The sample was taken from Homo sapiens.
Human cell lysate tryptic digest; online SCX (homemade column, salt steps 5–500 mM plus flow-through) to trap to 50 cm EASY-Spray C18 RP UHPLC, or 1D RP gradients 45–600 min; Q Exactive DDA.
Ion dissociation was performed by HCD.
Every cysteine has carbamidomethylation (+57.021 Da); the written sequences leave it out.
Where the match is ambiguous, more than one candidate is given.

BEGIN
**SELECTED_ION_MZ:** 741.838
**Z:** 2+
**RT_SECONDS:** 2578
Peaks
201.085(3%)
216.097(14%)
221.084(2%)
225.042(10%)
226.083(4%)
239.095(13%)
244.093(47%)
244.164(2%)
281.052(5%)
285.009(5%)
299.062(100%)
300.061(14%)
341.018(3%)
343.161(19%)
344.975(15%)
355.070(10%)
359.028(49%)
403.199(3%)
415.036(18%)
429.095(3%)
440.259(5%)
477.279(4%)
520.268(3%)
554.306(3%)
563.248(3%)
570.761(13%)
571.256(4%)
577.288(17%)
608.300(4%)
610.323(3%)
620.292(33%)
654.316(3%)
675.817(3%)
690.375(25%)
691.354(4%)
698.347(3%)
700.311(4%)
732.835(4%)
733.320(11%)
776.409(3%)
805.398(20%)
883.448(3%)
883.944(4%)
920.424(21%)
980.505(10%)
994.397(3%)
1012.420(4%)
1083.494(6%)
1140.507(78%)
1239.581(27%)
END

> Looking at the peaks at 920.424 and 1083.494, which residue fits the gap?
Gap 163.070: tyrosine (Y), residue mass 163.063.

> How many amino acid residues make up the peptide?
The peptide is 13 residues long.

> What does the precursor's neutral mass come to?
M = (m/z − 1.00728) × 2 = 1481.661 Da.

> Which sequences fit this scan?
NEVGYDDIGGCRK
Match probability: 99%

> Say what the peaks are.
{"216.097": "a2", "226.083": "b2-H2O", "244.093": "b2", "343.161": "b3", "403.199": "y7^2", "520.268": "y4", "563.248": "b5", "570.761": "y10^2", "577.288": "y5", "620.292": "y11^2", "675.817": "y12-H2O^2", "690.375": "y6", "732.835": "parent-H2O^2", "733.320": "parent-NH3^2", "805.398": "y7", "920.424": "y8", "1083.494": "y9", "1140.507": "y10", "1239.581": "y11"}

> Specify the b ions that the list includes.
b2, b3 and b5.

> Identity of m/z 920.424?
That peak, m/z 920.424, is y8: the last 8 residues (DDIGGCRK), charge 1+.